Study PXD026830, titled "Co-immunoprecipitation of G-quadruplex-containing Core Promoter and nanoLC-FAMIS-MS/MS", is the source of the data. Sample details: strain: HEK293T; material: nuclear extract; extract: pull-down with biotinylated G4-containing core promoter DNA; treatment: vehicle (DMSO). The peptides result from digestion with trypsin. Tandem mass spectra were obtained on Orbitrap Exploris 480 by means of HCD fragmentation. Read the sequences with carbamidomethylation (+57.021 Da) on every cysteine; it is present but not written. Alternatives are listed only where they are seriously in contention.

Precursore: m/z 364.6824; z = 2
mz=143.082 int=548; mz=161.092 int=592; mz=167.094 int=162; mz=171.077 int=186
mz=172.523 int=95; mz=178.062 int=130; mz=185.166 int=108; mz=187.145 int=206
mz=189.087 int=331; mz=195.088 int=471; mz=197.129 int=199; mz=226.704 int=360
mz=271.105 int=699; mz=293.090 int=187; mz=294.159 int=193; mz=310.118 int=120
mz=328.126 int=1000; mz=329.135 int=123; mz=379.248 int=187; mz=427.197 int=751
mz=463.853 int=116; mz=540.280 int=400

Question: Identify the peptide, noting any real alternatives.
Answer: STLVGHD
Chance of being right: 98%
Other possibilities: none close

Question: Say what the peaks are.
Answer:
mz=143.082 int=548 unknown; mz=161.092 int=592 a2; mz=167.094 int=162 int. GH-CO; mz=171.077 int=186 b2-H2O
mz=172.523 int=95 unknown; mz=178.062 int=130 unknown; mz=185.166 int=108 unknown; mz=187.145 int=206 unknown
mz=189.087 int=331 b2; mz=195.088 int=471 int. GH; mz=197.129 int=199 unknown; mz=226.704 int=360 unknown
mz=271.105 int=699 y2; mz=293.090 int=187 unknown; mz=294.159 int=193 int. VGH; mz=310.118 int=120 y3-H2O
mz=328.126 int=1000 y3; mz=329.135 int=123 unknown; mz=379.248 int=187 unknown; mz=427.197 int=751 y4
mz=463.853 int=116 unknown; mz=540.280 int=400 y5

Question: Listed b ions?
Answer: b2.

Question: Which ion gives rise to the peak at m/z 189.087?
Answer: The peak at m/z 189.087 is assigned to b2, which represents the first 2 residues (ST), charge 1+.

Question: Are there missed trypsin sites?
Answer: The peptide contains none.

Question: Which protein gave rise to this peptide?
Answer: Streptavidin (P22629, Streptomyces avidinii), residues 146 to 152.